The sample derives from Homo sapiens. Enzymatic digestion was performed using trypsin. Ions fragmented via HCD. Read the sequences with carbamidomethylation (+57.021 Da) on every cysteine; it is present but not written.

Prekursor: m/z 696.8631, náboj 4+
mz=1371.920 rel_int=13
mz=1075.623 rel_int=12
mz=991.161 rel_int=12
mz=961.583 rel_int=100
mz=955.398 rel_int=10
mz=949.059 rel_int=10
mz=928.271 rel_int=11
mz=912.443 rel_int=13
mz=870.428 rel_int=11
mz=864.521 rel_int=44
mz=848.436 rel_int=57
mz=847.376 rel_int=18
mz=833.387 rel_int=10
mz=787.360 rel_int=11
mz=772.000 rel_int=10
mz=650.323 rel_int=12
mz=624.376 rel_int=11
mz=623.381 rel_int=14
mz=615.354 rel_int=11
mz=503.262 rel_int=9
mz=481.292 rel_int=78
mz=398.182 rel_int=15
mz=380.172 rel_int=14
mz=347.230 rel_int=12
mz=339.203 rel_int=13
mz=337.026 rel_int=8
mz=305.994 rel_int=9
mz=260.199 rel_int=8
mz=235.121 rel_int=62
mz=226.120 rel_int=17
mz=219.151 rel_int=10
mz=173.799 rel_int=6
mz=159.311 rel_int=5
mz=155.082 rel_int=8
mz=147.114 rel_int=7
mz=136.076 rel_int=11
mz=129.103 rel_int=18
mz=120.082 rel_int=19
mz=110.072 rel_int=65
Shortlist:
- HPYNNNTNFEDKVHIPGAIYLSIK - 90%
Elemental formula: C127H190N34O37
Mass error: +7.2 ppm
Cleavages seen: 10 of 23
From protein: Zinc finger ZZ-type and EF-hand domain-containing protein 1 (ZZEF1, O43149)
Location: 2706-2729
Taxon: Homo sapiens
Measured neutral mass: 2783.423 Da
Identified fragments: 147.114 (y1) | 260.199 (y2) | 347.230 (y3) | 623.381 (y5) | 864.521 (y8) | 961.583 (y9) | 481.292 (y9^2+) | 235.121 (b2) | 398.182 (b3) | 955.398 (b8) | 787.360 (b13^2+) | 912.443 (b15^2+) | 129.103 (y1-18) | 380.172 (b3-18) | 847.376 (b14-17^2+) | 155.082 (int. PG) | 226.120 (int. PGA) | 339.203 (int. IPGA) | 615.354 (int. PGAIYL) | 110.072 (imm(H)) | 120.082 (imm(F)) | 136.076 (imm(Y))